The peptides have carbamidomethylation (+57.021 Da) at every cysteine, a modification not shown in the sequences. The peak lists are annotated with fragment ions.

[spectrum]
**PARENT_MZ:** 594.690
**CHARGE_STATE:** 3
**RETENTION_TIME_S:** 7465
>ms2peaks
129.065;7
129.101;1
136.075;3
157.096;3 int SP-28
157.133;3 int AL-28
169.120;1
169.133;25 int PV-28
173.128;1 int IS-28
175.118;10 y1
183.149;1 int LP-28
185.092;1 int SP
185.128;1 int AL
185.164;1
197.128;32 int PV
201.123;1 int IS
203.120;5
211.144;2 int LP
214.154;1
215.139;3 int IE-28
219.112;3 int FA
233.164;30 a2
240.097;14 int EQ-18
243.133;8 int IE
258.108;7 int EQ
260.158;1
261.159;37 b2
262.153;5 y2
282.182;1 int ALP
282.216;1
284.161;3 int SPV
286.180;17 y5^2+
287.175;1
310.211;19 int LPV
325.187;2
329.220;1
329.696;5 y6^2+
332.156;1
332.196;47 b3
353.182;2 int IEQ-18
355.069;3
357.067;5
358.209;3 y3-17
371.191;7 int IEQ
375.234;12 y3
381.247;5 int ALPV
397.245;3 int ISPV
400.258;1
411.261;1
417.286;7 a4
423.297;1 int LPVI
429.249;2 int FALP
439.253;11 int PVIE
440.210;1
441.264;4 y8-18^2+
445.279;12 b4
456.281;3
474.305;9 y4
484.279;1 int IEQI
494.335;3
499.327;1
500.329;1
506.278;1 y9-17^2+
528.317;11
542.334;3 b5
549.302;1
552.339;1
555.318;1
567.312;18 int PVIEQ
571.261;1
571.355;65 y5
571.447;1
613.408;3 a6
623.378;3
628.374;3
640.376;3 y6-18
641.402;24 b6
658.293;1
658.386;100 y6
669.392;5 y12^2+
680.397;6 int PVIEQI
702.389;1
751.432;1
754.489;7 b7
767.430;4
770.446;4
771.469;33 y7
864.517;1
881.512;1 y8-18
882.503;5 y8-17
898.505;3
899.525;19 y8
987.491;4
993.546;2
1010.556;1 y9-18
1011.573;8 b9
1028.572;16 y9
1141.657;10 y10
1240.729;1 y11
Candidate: IFALPVIEQISPVLSR (very high, 99%)
Mods: none; Calculated mass: 1781.0451 Da; Backbone bonds with an ion: 14 of 15; Order not fixed by the main ion series: I1-F2

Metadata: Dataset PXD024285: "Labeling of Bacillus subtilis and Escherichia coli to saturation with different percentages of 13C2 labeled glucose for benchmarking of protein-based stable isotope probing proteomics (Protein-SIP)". The study covers Escherichia coli and Bacillus subtilis subsp. subtilis 6051-HGW. Sample conditions: strain: K12; material: cells; medium: M9 minimal medium with glucose; treatment: glucose-2-13C labeling; dose: 0% 13C2 glucose (natural abundance). The protease used was trypsin. Tandem mass spectra were obtained on Q Exactive Plus by means of HCD fragmentation.